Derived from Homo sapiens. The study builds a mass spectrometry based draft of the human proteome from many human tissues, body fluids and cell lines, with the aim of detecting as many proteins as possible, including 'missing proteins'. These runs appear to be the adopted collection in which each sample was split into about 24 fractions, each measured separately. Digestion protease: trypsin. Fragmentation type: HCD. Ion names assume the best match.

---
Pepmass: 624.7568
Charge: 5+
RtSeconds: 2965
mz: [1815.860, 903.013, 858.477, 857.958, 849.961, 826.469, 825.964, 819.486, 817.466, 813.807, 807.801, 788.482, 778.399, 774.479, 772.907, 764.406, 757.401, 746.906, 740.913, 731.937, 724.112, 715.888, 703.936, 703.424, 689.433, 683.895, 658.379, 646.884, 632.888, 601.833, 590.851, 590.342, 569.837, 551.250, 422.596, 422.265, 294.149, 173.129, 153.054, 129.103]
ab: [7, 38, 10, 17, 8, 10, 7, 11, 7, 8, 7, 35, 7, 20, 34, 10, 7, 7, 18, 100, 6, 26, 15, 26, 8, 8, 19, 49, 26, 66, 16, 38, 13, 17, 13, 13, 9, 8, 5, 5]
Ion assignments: 129.10 is y1-H2O | 294.15 is y2 | 551.25 is y4 | 569.84 is y10-CH4SO^2+ | 590.34 is b9^2+ | 601.83 is y10^2+ | 646.88 is b10^2+ | 658.38 is y11^2+ | 703.42 is b11^2+ | 715.89 is y12^2+ | 731.94 is b12^2+ | 740.91 is y13-CH4SO^2+ | 764.41 is y13-NH3^2+ | 772.91 is y13^2+ | 788.48 is b13^2+ | 819.49 is b21^3+ | 825.96 is y15-CH4SO^2+ | 826.47 is y15-CH4SO^2+ 13C | 857.96 is y15^2+ | 903.01 is b15^2+
Peptide: ILLRFRHENIIGINDIIRAPTIEQM[+15.9949]K
Probability correct: 0.90
PTMs: oxidation on M25
Calculated mass: 3118.7437 Da
Share of listed intensity explained: 73%
Backbone bonds with an ion: 11 of 25
Taxon: Homo sapiens
Precursor neutral mass: 3118.748 Da
Order not shown by the fragments: I1-N9, I17-T21, E23-Q24, M25-K26